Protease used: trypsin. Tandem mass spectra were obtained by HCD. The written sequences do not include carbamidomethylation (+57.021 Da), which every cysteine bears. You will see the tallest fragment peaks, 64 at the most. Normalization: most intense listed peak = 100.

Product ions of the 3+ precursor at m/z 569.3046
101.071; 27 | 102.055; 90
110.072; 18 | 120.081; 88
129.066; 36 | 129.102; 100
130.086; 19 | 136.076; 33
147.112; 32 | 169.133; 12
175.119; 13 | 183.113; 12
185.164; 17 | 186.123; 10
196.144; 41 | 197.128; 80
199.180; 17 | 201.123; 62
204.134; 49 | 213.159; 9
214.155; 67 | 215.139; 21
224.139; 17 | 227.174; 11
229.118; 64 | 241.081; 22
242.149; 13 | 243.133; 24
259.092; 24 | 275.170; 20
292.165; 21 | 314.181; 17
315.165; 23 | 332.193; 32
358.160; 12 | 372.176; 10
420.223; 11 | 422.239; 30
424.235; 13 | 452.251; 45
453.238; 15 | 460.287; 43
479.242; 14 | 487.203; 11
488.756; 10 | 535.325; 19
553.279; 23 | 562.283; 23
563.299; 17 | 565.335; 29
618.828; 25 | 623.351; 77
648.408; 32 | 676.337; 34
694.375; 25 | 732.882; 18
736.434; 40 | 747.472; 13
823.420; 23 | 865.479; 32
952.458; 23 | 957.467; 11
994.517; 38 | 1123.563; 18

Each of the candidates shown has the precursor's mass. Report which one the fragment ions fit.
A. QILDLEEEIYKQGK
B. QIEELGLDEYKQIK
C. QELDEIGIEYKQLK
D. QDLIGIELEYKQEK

A (QILDLEEEIYKQGK). The counts of b and y ions that match are 14 for A, 3 for B, 1 for C and 2 for D.

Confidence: confident, 99%
Interpreted peaks: 101.071: a1; 102.055: Imm-E; 129.102: y1-H2O; 130.086: y1-NH3; 136.076: Imm-Y; 147.112: y1; 186.123: y2-H2O; 199.180: int IL-CO; 201.123: int LD-CO; 204.134: y2; 214.155: a2; 215.139: int LE-CO; 224.139: b2-H2O; 227.174: int IL; 229.118: int LD; 241.081: int EE-H2O; 242.149: b2; 243.133: int LE; 259.092: int EE; 292.165: int YK; 314.181: y3-H2O; 315.165: y3-NH3; 332.193: y3; 358.160: int DLE; 372.176: int LEE; 420.223: int YKQ; 424.235: y7-H2O++; 452.251: b4-H2O; 453.238: b4-NH3; 460.287: y4; 487.203: int DLEE; 488.756: y8-H2O++; 553.279: y9-H2O++; 562.283: y9++; 563.299: precursor-H2O+++; 565.335: b5-H2O; 618.828: y10++; 623.351: y5; 676.337: y11++; 694.375: b6-H2O; 732.882: y12++; 736.434: y6; 823.420: b7-H2O; 865.479: y7; 952.458: b8-H2O; 994.517: y8; 1123.563: y9